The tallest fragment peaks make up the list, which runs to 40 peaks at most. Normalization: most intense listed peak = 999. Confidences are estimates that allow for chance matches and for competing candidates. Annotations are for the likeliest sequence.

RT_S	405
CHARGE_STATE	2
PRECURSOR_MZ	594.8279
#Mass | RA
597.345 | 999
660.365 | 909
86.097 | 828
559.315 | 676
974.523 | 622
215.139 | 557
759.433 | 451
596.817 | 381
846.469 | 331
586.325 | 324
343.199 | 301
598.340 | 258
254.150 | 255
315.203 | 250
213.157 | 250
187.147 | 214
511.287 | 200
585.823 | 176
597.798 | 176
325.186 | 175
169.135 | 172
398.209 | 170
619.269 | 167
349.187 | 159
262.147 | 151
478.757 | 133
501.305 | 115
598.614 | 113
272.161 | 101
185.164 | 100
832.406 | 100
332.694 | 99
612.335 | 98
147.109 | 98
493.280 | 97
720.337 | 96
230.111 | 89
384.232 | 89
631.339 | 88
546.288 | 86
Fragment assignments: y2 +SR = 262.15 | y3 +S = 349.19 | y5 +PI = 559.32 | y6 +T = 660.37 | y7 +V = 759.43 | y8 +S = 846.47 | y10 +GA = 974.52 | b2 +LT = 215.14 | b3 +G = 272.16 | b4 +A = 343.20 | y10-H2O(2+) = 478.76 | b3-H2O = 254.15 | b4-H2O = 325.19 | b6-H2O = 511.29 | b7-H2O = 612.34 | a2 = 187.15 | a4 = 315.20 | precursor-H2O(2+) = 585.82 | precursor-NH3(2+) = 586.33 | int(TGA) = 230.11 | L/I immonium = 86.10
Candidates: {"LTGASVTPISSR": "99%"}
Monoisotopic mass: 1187.6510 Da
Mass error: -8.2 ppm
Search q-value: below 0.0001
From protein: Polyhydroxyalkanoate granule-associated protein GA2 (PP_5007, Q88D21)
Protein's organism: Pseudomonas putida
Order not fixed by the main ion series: L1-T2, P8-I9, S11-R12

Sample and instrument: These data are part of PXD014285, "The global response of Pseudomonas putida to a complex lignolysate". Sample source (organism): Pseudomonas putida KT2440. Experimental condition: strain: KT2440; material: cell pellet; time: 10 hours. Proteolysis was carried out with trypsin. Spectra were acquired on 6550 iFunnel Q-TOF LC/MS.